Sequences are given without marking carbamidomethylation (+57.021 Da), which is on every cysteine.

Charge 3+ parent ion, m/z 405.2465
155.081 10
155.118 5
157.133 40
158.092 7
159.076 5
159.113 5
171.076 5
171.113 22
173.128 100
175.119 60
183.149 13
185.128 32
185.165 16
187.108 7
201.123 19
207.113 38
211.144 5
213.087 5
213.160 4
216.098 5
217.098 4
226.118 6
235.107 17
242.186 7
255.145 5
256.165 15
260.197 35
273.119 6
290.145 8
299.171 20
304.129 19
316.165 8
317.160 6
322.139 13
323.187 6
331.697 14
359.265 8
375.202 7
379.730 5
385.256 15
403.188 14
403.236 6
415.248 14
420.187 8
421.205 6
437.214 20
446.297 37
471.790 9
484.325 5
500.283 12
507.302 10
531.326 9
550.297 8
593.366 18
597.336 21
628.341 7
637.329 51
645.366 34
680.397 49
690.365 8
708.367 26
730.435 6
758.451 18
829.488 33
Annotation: y1 +R (175.119), y2 +D (290.145), y4 +KI (531.326), y5 +N (645.366), y5++ (323.187), y6 +I (758.451), y6++ (379.730), y7 +A (829.488), y7++ (415.248), y8++ +L (471.790), b2 +TV (201.123), y1-NH3 (158.092), y2-NH3 (273.119), y5-NH3 (628.341), a2 (173.128), int(ALA) (256.165), int(AIN) (299.171)
Matches:
- TVALAINKIDR 0.99
Theoretical neutral mass: 1212.7190 Da
Backbone bonds with an ion: 8 of 10
Observed mass: 1212.718 Da

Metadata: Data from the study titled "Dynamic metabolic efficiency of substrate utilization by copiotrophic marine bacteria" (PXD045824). Organisms in this study: Alteromonas macleodii and Ruegeria pomeroyi DSS-3. The sample: strain: DSS-3; material: cells; medium: glucose + acetate. Digested with trypsin. Data acquired on Orbitrap Fusion.